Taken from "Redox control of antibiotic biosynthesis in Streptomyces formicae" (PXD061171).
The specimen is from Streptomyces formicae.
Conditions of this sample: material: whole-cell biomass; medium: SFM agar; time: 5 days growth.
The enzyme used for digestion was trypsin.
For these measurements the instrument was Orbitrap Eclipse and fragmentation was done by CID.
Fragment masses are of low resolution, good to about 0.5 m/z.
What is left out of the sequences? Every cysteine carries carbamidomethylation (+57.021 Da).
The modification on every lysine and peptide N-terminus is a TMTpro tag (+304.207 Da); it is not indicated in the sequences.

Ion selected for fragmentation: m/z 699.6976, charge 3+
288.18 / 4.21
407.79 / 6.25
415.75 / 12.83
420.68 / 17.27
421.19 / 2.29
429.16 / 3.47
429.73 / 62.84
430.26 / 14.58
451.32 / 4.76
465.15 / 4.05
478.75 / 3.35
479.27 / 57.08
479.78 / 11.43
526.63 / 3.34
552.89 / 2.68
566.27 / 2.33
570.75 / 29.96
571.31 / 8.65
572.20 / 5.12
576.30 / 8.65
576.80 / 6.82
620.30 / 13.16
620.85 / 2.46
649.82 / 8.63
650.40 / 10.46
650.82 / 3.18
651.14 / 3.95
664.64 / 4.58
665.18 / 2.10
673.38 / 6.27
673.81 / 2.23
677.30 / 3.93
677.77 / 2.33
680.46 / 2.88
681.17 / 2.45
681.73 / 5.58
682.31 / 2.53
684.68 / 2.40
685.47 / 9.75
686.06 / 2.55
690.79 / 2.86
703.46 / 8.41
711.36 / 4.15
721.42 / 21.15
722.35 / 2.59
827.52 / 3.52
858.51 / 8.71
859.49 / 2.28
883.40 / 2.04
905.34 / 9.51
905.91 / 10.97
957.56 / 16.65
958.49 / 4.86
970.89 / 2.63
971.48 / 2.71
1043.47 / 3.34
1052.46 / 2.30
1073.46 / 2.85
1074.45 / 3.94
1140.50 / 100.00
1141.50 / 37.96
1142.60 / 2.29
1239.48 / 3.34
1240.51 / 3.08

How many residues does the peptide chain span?
15 amino acid residues.

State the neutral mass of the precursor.
Result 2096.071 Da; calc: (m/z − 1.00728) × 3.

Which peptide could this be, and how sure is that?
TLTTHVPCGDFFEIR, firm

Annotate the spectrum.
m/z 1140.50: y9
m/z 429.73: b5^2
m/z 479.27: b6^2
m/z 1141.50: y9 isotope
m/z 570.75: y9^2
m/z 721.42: b4
m/z 957.56: b6
m/z 620.30: y10^2 or b3
m/z 905.91: b13^2
m/z 858.51: b5
m/z 703.46: b4-H2O
m/z 958.49: b6 isotope
m/z 288.18: y2
m/z 711.36: y5
m/z 1239.48: y10
m/z 1043.47: y8
m/z 1240.51: y10 isotope
m/z 722.35: b4 isotope
m/z 859.49: b5 isotope
m/z 883.40: y7

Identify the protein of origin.
Mycothiol S-conjugate amidase (mca, A0A291QET8), residues 221 to 235.

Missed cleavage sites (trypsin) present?
Zero missed sites.

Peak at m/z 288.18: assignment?
At m/z 288.18: y2, corresponding to the last 2 residues (IR), charge 1+.